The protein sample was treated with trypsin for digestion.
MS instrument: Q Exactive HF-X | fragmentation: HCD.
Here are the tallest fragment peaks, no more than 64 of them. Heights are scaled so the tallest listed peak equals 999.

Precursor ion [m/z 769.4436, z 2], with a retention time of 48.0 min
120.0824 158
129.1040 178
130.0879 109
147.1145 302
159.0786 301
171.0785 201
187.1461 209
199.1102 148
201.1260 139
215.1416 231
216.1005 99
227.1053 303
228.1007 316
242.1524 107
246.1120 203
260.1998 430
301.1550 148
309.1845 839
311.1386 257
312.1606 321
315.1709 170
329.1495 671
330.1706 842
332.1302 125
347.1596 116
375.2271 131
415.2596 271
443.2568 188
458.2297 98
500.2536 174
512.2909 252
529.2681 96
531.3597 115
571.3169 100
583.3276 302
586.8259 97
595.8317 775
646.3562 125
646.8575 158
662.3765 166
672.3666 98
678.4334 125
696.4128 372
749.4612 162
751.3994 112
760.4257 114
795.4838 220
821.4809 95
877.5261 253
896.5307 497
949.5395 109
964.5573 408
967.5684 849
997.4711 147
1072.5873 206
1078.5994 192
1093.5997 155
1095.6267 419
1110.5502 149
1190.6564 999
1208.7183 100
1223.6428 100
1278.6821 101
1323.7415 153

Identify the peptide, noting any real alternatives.
LTDLQATVLAHDIK
Confidence: 0.99

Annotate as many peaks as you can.
129.1040,y1-H2O
130.0879,y1-NH3
147.1145,y1
187.1461,a2
201.1260,int TV
215.1416,b2
242.1524,int LQ
260.1998,y2
301.1550,int QAT
312.1606,b3-H2O
330.1706,b3
375.2271,y3
415.2596,a4
443.2568,b4
458.2297,int TDLQ
512.2909,y4
571.3169,b5
583.3276,y5
662.3765,y12²⁺
696.4128,y6
795.4838,y7
896.5307,y8
967.5684,y9
1078.5994,y10-NH3
1095.6267,y10
1208.7183,y11
1278.6821,b12
1323.7415,y12
Likely interfering peptide: TGSTPESGAAFTGIIK (2+, m/z 768.91): b2 159.0786, b3 246.1120, b4 347.1596, y5 531.3597, y7 749.4612, y9 877.5261, y10 964.5573, y11 1093.5997, y12 1190.6564